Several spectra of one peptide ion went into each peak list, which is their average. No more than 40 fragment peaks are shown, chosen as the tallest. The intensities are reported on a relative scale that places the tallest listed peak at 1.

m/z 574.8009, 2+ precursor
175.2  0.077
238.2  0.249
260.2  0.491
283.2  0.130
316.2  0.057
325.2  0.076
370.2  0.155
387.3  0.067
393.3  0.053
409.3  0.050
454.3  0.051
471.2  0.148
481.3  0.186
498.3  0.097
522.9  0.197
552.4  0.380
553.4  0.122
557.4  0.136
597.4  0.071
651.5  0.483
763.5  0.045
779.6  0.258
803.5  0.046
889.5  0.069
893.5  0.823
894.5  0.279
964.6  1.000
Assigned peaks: 260.2 y2 +LK | 552.4 y4 +EY | 651.5 y5 +V | 779.6 y6 +Q | 893.5 y7 +N | 964.6 y8 +A | 370.2 b4 | 498.3 b5 +Q | 597.4 b6 +V | 889.5 b8 +EY | 238.2 b3-H2O | 481.3 b5-NH3 | 553.4 y4 isotope | 894.5 y7 isotope
ID: SPANQVEYLK (confidence 99%)
Molecular formula: C51H81N13O17
Calculated mass: 1147.5873 Da
Backbone bonds with an ion: 6 of 9
Stretches of unproven order: S1-P2, E7-Y8, L9-K10

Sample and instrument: The sample was prepared from Zea mays. Fragmentation = HCD. Fragment m/z values are accurate only to about 0.5.